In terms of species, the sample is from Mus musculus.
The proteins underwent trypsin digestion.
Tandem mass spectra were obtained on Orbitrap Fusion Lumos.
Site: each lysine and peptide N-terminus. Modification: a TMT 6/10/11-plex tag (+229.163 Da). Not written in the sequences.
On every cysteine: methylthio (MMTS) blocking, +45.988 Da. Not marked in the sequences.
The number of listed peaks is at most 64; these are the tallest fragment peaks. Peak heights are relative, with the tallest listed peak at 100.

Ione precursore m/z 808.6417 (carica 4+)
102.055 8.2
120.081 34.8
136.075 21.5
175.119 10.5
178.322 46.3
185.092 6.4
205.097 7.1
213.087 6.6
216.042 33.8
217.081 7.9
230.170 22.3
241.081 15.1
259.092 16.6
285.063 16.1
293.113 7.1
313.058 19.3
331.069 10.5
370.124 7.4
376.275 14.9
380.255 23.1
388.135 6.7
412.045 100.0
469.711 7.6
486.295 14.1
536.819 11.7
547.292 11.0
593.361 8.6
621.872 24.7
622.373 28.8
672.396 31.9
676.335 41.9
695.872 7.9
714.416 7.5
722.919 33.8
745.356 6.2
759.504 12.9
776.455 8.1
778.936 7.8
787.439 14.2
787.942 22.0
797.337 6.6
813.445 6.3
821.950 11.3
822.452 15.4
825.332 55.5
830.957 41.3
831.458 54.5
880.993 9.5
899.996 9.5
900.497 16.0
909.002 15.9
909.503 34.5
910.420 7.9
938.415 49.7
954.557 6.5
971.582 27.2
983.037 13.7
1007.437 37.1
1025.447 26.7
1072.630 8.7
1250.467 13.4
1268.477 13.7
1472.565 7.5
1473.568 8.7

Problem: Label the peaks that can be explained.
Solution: b_5 = 825.332; y_13(2+) isotope = 831.458; b_6 = 938.415; b_4 = 676.335; y_13(2+) = 830.957; b_7-H2O = 1007.437; F immonium = 120.081; Y(ph) immonium = 216.042; y_11(2+) = 722.919; y_10(2+) = 672.396; y_9(2+) isotope = 622.373; y_6 = 971.582; b_7 = 1025.447; y_9(2+) = 621.872; y_4(2+) = 380.255; intact tag = 230.170; y_12(2+) isotope = 787.942; Y immonium = 136.075; int(SY[+79.9663]-H2O) = 313.058; int(EE) = 259.092; y_15-H2O(2+) isotope = 900.497; y_15(2+) = 909.002; y_13-H2O(2+) isotope = 822.452; int(EE-H2O) = 241.081; y_12(2+) = 787.439; y_6(2+) = 486.295; b_8 = 1268.477; b_8-H2O = 1250.467; y_4 = 759.504; y_7(2+) = 536.819; y_13-H2O(2+) = 821.950; b_3 = 547.292; y_1 = 175.119; int(SY[+79.9663]) = 331.069; y_15-H2O(2+) = 899.996; b_10 isotope = 1473.568; y_7 = 1072.630; y_8(2+) = 593.361; E immonium = 102.055; int(SE) = 217.081; a_6 = 910.420; b_10 = 1472.565; int(FG) = 205.097; int(PD) = 213.087; a_5 = 797.337; y_6-NH3 = 954.557; int(PD-CO) = 185.092

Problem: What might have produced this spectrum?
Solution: {"STEECLSY[+79.9663]FGVSETTGLTPDQVKR": "confident"}

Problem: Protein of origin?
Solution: Sarcoplasmic/endoplasmic reticulum calcium ATPase 1 (Atp2a1, Q8R429), residues 8 to 31.

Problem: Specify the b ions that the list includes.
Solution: b3, b4, b5, b6, b7, b8 and b10.

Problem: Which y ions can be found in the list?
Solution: y1, y4, y6, y7, y8, y9, y10, y11, y12, y13 and y15.